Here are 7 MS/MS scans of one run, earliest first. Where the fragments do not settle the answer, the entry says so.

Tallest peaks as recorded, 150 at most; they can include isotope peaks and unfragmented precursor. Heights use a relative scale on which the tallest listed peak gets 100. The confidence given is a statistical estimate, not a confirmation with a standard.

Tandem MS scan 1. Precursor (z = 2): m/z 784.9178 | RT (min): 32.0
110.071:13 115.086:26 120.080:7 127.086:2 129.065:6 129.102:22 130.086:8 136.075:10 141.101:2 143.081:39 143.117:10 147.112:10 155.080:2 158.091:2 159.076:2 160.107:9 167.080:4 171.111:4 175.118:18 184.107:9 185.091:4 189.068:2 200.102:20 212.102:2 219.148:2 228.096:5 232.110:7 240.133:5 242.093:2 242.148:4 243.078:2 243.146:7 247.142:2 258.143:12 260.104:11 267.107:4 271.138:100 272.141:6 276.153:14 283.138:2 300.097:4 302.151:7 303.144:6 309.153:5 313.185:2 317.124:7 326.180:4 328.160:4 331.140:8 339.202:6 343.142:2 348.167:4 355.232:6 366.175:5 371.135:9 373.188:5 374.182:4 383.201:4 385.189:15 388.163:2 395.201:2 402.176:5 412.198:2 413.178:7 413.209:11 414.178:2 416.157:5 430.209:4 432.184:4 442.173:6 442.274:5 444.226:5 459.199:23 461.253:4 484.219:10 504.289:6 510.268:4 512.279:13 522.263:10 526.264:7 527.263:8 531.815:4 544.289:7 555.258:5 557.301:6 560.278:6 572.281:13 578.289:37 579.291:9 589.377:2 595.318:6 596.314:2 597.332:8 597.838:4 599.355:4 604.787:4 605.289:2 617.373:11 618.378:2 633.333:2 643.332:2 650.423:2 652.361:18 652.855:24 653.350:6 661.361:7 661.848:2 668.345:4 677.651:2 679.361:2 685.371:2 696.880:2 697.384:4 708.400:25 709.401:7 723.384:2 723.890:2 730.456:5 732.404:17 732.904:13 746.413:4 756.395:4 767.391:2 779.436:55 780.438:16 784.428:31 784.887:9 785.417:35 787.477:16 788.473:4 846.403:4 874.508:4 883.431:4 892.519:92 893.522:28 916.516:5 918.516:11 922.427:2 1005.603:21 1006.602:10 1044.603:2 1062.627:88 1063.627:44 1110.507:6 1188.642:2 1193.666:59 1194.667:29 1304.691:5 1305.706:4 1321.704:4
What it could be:
* AAQMGILALM[Carbamidomethyl]VHEK	outside chance, 30%
Peak assignments: 110.07 immonium H | 115.09 a2+ | 129.10 y1-H2O+ | 130.09 y1-NH3+ | 143.08 b2+ | 147.11 y1+ | 243.15 a3+ | 258.14 y2-H2O+ | 271.14 b3+ | 272.14 b3+ iso1 | 276.15 y2+ | 302.15 int. MGI | 317.12 int. QMG | 331.14 int. AQM | 348.17 int. VHE-H2O | 355.23 int. GILA | 366.18 int. VHE | 373.19 int. ALM[Carbamidomethyl] | 374.18 a4+ | 388.16 int. AQMG | 395.20 y3-H2O+ | 402.18 b4+ | 413.21 y3+ | 430.21 int. QMGI | 442.17 b5-NH3+ | 459.20 b5+ | 512.28 y4+ | 544.29 a6+ | 555.26 b6-NH3+ | 572.28 b6+ | 668.35 b7-NH3+ | 685.37 b7+ | 756.40 b8+

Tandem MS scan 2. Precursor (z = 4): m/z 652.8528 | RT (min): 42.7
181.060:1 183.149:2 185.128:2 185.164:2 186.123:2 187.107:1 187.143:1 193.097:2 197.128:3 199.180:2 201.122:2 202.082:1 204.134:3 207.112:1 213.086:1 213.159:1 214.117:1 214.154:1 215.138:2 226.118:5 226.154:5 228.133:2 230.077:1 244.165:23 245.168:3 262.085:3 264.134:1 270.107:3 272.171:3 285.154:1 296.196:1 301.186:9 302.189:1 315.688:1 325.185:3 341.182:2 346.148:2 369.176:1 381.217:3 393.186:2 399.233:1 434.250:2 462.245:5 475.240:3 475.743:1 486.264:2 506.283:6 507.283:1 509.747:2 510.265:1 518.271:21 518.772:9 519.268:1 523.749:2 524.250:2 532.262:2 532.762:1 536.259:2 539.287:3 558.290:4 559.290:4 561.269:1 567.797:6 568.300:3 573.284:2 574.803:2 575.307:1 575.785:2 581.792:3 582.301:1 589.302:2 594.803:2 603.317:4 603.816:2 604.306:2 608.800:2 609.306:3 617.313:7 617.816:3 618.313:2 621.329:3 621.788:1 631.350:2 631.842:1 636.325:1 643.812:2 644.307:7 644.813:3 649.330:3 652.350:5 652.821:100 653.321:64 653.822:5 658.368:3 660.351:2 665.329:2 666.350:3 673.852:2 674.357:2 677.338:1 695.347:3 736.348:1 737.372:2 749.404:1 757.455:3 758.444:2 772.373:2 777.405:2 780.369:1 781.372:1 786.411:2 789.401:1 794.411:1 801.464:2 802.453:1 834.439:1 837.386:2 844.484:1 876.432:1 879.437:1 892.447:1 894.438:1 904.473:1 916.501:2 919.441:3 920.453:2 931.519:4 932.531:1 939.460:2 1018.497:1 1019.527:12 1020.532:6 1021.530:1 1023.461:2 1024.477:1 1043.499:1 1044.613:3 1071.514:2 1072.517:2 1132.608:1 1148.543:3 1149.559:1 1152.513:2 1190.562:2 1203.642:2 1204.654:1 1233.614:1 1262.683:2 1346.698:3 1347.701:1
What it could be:
* RIESYKD[Carbamidomethyl]GGVAIPQVHPVVFDPK	outside chance, 35%
* RIESYK[Carbamidomethyl]DGGVAIPQVHPVVFDPK	outside chance, 35%
Peak assignments (top candidate): 214.12 int. GGV | 226.15 y2-H2O+ | 228.13 int. GVA | 244.17 y2+ | 245.17 y2+ iso1 | 285.15 int. GGVA | 296.20 int. PVV | 325.19 int. PQV | 341.18 y3-H2O+ | 399.23 b3+ | 462.25 int. PQVH | 475.24 b7++ | 475.74 b7++ iso1 | 486.26 b4+ | 523.75 b9-NH3++ | 524.25 b9-NH3++ iso1 | 532.26 b9++ | 532.76 b9++ iso1 | 558.29 int. PVVFD | 573.28 b10-NH3++ | 574.80 y10-NH3++ | 575.31 y10-NH3++ iso1 | 581.79 b10++ | 603.32 b16+++ | 608.80 b11-NH3++ | 609.31 b11-NH3++ iso1 | 617.31 b11++ | 617.82 b11++ iso1 | 618.31 b11++ iso2 | 621.33 a5+ | 631.84 y11++ | 649.33 b5+ | 658.37 int. PQVHPV | 673.85 b12++ | 674.36 b12++ iso1 | 777.41 b14-H2O++ | 786.41 b14++ | 904.47 b16++ | 1233.61 b11+ | 1262.68 y11+ | 1346.70 b12+ | 1347.70 b12+ iso1

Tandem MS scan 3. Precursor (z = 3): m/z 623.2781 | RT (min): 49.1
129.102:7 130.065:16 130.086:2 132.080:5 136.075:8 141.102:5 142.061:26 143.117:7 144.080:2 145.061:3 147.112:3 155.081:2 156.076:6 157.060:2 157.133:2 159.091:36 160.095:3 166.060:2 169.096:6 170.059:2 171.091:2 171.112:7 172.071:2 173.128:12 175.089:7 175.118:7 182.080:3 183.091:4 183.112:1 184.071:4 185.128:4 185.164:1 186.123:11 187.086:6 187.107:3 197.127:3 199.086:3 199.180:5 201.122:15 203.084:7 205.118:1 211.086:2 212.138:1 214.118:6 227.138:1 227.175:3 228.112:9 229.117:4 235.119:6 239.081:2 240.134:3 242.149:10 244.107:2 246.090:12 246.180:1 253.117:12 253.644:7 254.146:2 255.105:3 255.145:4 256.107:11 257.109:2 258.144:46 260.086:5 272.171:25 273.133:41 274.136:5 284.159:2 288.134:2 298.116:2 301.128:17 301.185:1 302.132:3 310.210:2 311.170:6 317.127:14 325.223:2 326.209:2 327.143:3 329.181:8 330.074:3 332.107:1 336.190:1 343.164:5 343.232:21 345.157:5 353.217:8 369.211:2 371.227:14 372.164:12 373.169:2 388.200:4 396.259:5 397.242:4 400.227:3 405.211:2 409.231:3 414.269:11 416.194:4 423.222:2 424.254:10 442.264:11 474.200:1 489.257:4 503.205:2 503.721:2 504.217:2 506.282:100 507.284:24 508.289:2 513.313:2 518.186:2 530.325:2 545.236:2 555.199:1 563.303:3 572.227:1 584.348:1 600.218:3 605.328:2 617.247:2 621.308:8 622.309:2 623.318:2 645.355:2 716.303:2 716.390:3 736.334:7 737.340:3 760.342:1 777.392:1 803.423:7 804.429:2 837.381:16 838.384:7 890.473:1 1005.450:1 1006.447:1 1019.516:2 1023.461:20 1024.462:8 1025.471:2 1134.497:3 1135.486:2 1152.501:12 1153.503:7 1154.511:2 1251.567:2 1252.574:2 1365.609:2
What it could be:
* [Carbamidomethyl]-GWAMNVEWTDDPHPR	favoured, 70%
Peak assignments: 159.09 immonium W | 160.10 immonium W iso1 | 175.09 int. AM-CO | 175.12 y1+ | 186.12 int. NV-CO | 201.12 int. VE-CO | 203.08 int. AM | 205.12 y3++ | 214.12 int. NV | 229.12 int. VE | 235.12 int. PH | 246.09 int. MN | 253.64 y4++ | 254.15 y4++ iso1 | 255.15 y2-NH3+ | 272.17 y2+ | 273.13 a2+ | 274.14 a2+ iso1 | 288.13 int. WT | 301.13 b2+ | 302.13 b2+ iso1 | 317.13 int. AMN | 332.11 int. TDD | 345.16 int. MNV | 372.16 b3+ | 373.17 b3+ iso1 | 409.23 y3+ | 416.19 int. AMNV | 474.20 int. MNVE | 489.26 y4-NH3+ | 503.21 b4+ | 503.72 y8-NH3++ | 506.28 y4+ | 507.28 y4+ iso1 | 508.29 y4+ iso2 | 518.19 int. WTDD | 600.22 b5-NH3+ | 617.25 b5+ | 621.31 y5+ | 622.31 y5+ iso1 | 736.33 y6+ | 737.34 y6+ iso1 | 837.38 y7+ | 838.38 y7+ iso1 | 1005.45 y8-H2O+ | 1006.45 y8-H2O+ iso1 | 1023.46 y8+ | 1024.46 y8+ iso1 | 1025.47 y8+ iso2 | 1134.50 y9-H2O+ | 1135.49 y9-NH3+ | 1152.50 y9+ | 1153.50 y9+ iso1 | 1154.51 y9+ iso2 | 1251.57 y10+ | 1252.57 y10+ iso1 | 1365.61 y11+

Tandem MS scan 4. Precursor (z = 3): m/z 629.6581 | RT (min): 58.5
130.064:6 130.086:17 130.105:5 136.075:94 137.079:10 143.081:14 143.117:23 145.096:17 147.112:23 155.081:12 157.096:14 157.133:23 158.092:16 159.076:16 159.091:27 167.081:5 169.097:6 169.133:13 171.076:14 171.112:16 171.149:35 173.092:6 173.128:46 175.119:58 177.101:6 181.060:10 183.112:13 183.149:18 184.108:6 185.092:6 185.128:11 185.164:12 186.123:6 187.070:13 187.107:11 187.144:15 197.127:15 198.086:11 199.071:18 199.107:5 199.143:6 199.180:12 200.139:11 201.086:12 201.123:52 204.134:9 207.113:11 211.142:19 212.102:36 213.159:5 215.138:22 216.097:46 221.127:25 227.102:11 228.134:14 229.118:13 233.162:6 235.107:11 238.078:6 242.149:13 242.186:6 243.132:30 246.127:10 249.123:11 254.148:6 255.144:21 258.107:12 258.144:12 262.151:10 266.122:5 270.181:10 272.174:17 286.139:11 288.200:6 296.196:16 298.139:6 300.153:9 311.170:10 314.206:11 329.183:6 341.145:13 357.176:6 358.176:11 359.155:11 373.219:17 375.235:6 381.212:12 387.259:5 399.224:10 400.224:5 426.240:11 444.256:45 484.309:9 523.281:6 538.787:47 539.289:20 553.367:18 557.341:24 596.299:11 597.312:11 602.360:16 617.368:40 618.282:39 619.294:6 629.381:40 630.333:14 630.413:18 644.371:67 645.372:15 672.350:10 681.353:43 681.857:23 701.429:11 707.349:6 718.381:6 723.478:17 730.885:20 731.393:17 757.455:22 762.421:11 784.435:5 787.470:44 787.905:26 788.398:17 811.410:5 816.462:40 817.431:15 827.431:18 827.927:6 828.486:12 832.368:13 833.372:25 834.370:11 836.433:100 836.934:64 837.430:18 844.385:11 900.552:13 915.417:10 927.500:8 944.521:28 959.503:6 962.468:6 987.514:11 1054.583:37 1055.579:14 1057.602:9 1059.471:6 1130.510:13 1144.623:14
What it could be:
* TNPNVGLDPEALSLATPR + a sodium ion in place of a proton (+21.982 Da) (site open)	probable, 90%
Peak assignments: 158.09 y1-NH3+ | 175.12 y1+ | 198.09 b2-H2O+ | 199.07 b2-NH3+ | 216.10 b2+ | 255.14 y2-NH3+ | 270.18 int. VGL | 272.17 y2+ | 296.20 int. LSL-H2O | 298.14 int. PEA | 311.17 int. PNV | 314.21 int. LSL | 373.22 y3+ | 426.24 y4-H2O+ | 444.26 y4+ | 557.34 y5+ | 596.30 y11++ | 618.28 int. PNVGLD[Cation:Na] | 644.37 y6+ | 645.37 y6+ iso1 | 672.35 y13-H2O++ | 681.35 y13++ | 681.86 y13++ iso1 | 730.89 y14++ | 731.39 y14++ iso1 | 757.46 y7+ | 787.91 y15++ | 827.43 y16-H2O++ | 827.93 y16-H2O++ iso1 | 828.49 y8+ | 833.37 b8+ | 834.37 b8+ iso1 | 836.43 y16++ | 836.93 y16++ iso1 | 837.43 y16++ iso2 | 1054.58 y10+ | 1055.58 y10+ iso1 | 1059.47 b10+ | 1130.51 b11+

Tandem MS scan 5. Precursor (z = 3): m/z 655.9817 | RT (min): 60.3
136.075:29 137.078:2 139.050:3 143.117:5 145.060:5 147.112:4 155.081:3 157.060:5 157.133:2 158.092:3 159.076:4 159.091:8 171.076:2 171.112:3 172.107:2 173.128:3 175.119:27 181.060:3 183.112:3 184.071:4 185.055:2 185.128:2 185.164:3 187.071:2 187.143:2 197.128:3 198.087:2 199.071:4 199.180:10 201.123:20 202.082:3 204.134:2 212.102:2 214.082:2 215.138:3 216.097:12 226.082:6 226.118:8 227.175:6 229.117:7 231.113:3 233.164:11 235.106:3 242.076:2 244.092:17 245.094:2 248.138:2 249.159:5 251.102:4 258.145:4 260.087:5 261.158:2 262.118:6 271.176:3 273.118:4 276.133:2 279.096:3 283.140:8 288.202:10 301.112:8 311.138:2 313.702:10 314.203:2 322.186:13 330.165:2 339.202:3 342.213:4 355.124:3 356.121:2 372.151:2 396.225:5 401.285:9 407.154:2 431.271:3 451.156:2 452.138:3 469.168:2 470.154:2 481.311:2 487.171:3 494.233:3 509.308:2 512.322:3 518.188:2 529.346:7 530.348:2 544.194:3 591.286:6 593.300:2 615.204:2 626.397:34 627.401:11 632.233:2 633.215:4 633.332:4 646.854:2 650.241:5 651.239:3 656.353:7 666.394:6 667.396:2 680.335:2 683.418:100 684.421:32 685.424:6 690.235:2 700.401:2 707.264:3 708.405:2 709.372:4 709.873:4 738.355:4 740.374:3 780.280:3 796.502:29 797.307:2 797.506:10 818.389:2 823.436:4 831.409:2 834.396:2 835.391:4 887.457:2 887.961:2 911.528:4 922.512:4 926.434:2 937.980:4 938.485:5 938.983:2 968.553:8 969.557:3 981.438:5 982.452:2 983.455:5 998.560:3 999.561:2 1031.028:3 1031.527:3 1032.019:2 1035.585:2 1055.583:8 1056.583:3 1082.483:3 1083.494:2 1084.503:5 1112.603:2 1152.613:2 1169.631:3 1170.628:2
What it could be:
* NEGADYFNSD[Carbamidomethyl]IGPQILR	favoured, 75%
Peak assignments: 136.08 immonium Y | 137.08 immonium Y iso1 | 143.12 int. IG-CO | 155.08 int. GP | 158.09 y1-NH3+ | 159.08 int. EG-CO | 171.11 int. IG | 175.12 y1+ | 184.07 int. NS-H2O | 187.07 int. EG | 199.18 int. IL-CO | 202.08 int. NS | 216.10 a2+ | 226.08 b2-H2O+ | 226.12 int. PQ | 227.18 int. IL | 242.08 int. SD[Carbamidomethyl]-H2O | 244.09 b2+ | 245.09 b2+ iso1 | 251.10 int. DY-CO | 260.09 int. SD[Carbamidomethyl] | 262.12 int. FN | 271.18 y2-NH3+ | 273.12 a3+ | 279.10 int. DY | 283.14 int. GPQ | 288.20 y2+ | 301.11 b3+ | 311.14 int. YF | 313.70 y5++ | 314.20 y5++ iso1 | 339.20 int. PQI | 342.21 y6++ | 355.12 b4-NH3+ | 372.15 b4+ | 396.23 int. IGPQ | 401.29 y3+ | 407.15 int. GADY | 469.17 b5-H2O+ | 470.15 b5-NH3+ | 487.17 b5+ | 512.32 y4-NH3+ | 529.35 y4+ | 530.35 y4+ iso1 | 626.40 y5+ | 627.40 y5+ iso1 | 632.23 b6-H2O+ | 633.22 b6-NH3+ | 650.24 b6+ | 651.24 b6+ iso1 | 666.39 y6-NH3+ | 667.40 y6-NH3+ iso1 | 683.42 y6+ | 684.42 y6+ iso1 | 685.42 y6+ iso2 | 740.37 y12++ | 780.28 b7-NH3+ | 796.50 y7+ | 797.31 b7+ | 797.51 y7+ iso1 | 926.43 y16++ | 968.55 y8+ | 969.56 y8+ iso1 | 1055.58 y9+ | 1056.58 y9+ iso1 | 1169.63 y10+ | 1170.63 y10+ iso1

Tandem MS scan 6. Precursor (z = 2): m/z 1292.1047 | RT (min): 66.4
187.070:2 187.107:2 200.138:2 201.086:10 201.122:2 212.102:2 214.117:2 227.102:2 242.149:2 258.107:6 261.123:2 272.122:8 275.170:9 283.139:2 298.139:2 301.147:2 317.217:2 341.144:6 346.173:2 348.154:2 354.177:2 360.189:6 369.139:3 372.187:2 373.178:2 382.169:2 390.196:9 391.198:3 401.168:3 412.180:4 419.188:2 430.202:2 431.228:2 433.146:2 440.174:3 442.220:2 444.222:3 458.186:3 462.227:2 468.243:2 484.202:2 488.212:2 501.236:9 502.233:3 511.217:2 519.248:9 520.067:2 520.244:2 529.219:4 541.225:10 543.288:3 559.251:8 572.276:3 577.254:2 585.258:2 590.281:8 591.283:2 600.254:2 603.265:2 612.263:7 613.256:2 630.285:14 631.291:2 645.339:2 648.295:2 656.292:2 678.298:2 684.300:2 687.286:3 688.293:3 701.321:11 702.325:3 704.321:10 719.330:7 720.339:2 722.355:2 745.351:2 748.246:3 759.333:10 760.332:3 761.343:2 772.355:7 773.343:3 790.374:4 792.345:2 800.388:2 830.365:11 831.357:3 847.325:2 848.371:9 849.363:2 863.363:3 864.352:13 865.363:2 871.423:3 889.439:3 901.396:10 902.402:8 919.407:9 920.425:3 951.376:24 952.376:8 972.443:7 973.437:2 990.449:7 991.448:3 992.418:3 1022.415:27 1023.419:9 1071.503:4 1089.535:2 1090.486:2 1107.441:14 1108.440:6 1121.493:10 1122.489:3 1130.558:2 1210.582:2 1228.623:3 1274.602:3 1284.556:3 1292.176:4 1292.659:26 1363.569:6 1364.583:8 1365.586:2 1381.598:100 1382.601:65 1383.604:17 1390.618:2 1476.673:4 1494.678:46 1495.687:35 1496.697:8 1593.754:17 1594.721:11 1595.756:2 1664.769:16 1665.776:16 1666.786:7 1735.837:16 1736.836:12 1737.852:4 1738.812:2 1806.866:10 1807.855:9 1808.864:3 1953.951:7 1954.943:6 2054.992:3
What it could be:
* AEAEGATFAAAVLPYVASC[Carbamidomethyl]NAEDAK[Carbamidomethyl]	uncertain, 40%
* AEAEGATFAAAVLPYVASC[Carbamidomethyl]NAED[Carbamidomethyl]AK	outside chance, 20%
Peak assignments (top candidate): 187.07 int. EG | 187.11 y1-NH3+ | 201.09 b2+ | 214.12 int. AAA | 242.15 int. AAV | 258.11 int. AEG | 261.12 int. PY | 272.12 b3+ | 275.17 y2+ | 360.19 int. PYV | 372.19 y3-H2O+ | 373.18 y3-NH3+ | 390.20 y3+ | 391.20 int. ATFA | 401.17 b4+ | 431.23 int. PYVA | 433.15 int. ASC[Carbamidomethyl]N | 440.17 b5-H2O+ | 458.19 b5+ | 501.24 y4-H2O+ | 511.22 b6-H2O+ | 519.25 y4+ | 529.22 b6+ | 572.28 y5-H2O+ | 590.28 y5+ | 591.28 y5+ iso1 | 612.26 b7-H2O+ | 630.29 b7+ | 631.29 b7+ iso1 | 687.29 y6-NH3+ | 704.32 y6+ | 759.33 b8-H2O+ | 760.33 b8-H2O+ iso1 | 761.34 b8-H2O+ iso2 | 830.37 b9-H2O+ | 847.33 y7-NH3+ | 848.37 b9+ | 864.35 y7+ | 865.36 y7+ iso1 | 901.40 b10-H2O+ | 902.40 b10-H2O+ iso1 | 919.41 b10+ | 951.38 y8+ | 952.38 y8+ iso1 | 972.44 b11-H2O+ | 990.45 b11+ | 991.45 b11+ iso1 | 1022.42 y9+ | 1023.42 y9+ iso1 | 1071.50 b12-H2O+ | 1089.54 b12+ | 1121.49 y10+ | 1122.49 y10+ iso1 | 1284.56 y11+ | 1363.57 y12-H2O+ | 1364.58 y12-NH3+ | 1365.59 y12-NH3+ iso1 | 1381.60 y12+ | 1382.60 y12+ iso1 | 1383.60 y12+ iso2 | 1476.67 y13-H2O+ | 1494.68 y13+ | 1495.69 y13+ iso1 | 1496.70 y13+ iso2 | 1593.75 y14+ | 1664.77 y15+ | 1665.78 y15+ iso1 | 1666.79 y15+ iso2 | 1735.84 y16+ | 1736.84 y16+ iso1 | 1737.85 y16+ iso2 | 1806.87 y17+ | 1807.86 y17+ iso1 | 1808.86 y17+ iso2 | 1953.95 y18+ | 1954.94 y18+ iso1 | 2054.99 y19+

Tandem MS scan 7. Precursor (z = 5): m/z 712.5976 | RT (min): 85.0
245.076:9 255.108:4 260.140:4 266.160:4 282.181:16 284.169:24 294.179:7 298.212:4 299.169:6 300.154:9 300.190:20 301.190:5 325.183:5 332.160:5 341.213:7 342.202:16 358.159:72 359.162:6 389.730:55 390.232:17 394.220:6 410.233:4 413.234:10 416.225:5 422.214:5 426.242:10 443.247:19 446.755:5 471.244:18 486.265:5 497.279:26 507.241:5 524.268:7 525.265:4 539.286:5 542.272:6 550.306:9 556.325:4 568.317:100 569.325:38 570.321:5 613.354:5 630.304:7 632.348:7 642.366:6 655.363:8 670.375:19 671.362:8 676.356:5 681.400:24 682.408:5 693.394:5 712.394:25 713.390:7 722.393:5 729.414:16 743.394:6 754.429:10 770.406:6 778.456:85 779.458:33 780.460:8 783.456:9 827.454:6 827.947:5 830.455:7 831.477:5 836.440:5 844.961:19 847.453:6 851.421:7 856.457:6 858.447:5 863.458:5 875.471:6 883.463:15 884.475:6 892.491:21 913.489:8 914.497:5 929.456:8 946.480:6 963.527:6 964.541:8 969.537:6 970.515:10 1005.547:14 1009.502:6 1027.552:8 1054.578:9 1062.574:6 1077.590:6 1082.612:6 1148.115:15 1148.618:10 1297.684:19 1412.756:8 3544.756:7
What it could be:
* SVLEDIIAVEISKDADIGKIELEIANPIAAAAHK via the M+2 peak	probable, 90%
Peak assignments: 266.16 y2-H2O+ | 282.18 b3-H2O+ | 284.17 y2+ | 298.21 int. IIA | 299.17 int. IAN | 300.15 int. AVE | 300.19 b3+ | 301.19 b3+ iso1 | 325.18 int. NPI | 342.20 int. VLE | 358.16 int. LED | 359.16 int. LED iso1 | 389.73 y8++ | 390.23 y8++ iso1 | 413.23 int. DIIA | 426.24 y4+ | 446.76 y9++ | 471.24 int. LEDI | 497.28 y5+ | 568.32 y6+ | 569.33 y6+ iso1 | 681.40 y7+ | 682.41 y7+ iso1 | 778.46 y8+ | 779.46 y8+ iso1 | 780.46 y8+ iso2 | 875.47 y9-NH3+ | 892.49 y9+ | 963.53 y10+ | 1297.68 b24++

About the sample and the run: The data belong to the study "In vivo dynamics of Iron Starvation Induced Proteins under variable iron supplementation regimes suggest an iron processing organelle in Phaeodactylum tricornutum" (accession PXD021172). Sampled organism(s): Phaeodactylum tricornutum. Recorded for this sample: material: cells. Digestion enzyme: trypsin. The mass spectrometer used for acquisition was Q Exactive Plus.